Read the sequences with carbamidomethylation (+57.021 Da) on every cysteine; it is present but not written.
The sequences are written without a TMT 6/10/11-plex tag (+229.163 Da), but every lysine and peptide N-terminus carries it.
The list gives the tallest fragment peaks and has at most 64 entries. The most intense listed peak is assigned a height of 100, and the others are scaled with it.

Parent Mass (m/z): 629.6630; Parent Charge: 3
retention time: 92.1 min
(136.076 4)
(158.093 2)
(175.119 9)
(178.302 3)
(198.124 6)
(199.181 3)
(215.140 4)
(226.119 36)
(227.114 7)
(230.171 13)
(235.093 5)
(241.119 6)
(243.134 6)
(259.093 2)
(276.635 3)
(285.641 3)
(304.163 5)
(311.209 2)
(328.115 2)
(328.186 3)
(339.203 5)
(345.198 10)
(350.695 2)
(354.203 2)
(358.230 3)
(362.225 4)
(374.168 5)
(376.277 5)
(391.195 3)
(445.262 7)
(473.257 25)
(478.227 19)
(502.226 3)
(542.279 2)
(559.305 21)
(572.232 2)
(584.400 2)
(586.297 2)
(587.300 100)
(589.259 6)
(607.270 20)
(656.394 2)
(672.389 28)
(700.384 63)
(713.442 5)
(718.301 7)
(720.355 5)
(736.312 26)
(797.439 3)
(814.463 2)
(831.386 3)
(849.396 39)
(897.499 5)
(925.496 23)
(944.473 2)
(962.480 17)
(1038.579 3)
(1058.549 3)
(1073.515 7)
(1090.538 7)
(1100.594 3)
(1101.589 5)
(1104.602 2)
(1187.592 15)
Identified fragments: y2 +SE (235.09) | y3 +R (391.20) | y4 +S (478.23) | y5 +E (607.27) | y6 +E (736.31) | y7 +L (849.40) | y8 +I (962.48) | y9 +Q (1090.54) | y10 +P (1187.59) | b1 +D (345.20) | b2 +Q (473.26) | b3 +N (587.30) | b4 +L (700.38) | b5 +P (797.44) | b6 +Q (925.50) | b7 +I (1038.58) | y3-NH3 (374.17) | y5-H2O (589.26) | y6-H2O (718.30) | y7-H2O (831.39) | y8-H2O (944.47) | y9-NH3 (1073.52) | a2 (445.26) | a3 (559.31) | a4 (672.39) | a6 (897.50) | internal PQ-CO (198.12) | internal LE-CO (215.14) | internal PQ (226.12) | internal LE (243.13) | internal EE (259.09) | internal LPQ (339.20) | internal EESR (502.23) | intact tag (230.17)
Possible peptides:
* DQNLPQILEESRSE | 99%
Modifications: only the fixed ones
Share of listed intensity explained: 84%
Backbone bonds with an ion: 12 of 13
Protein: Contactin-associated protein 1 (Cntnap1, O54991)
Protein positions: 1372-1385
Protein's organism: Mus musculus
Observed mass: 1885.967 Da

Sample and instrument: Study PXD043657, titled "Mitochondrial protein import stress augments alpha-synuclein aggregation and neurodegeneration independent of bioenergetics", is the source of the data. In terms of species, the sample is from Mus musculus. Experimental condition: material: spinal cord, Triton X-100 insoluble fraction; extract: 0.5% Triton X-100 insoluble fraction. Protein digestion was performed with trypsin. Acquisition instrument: Orbitrap Fusion Lumos.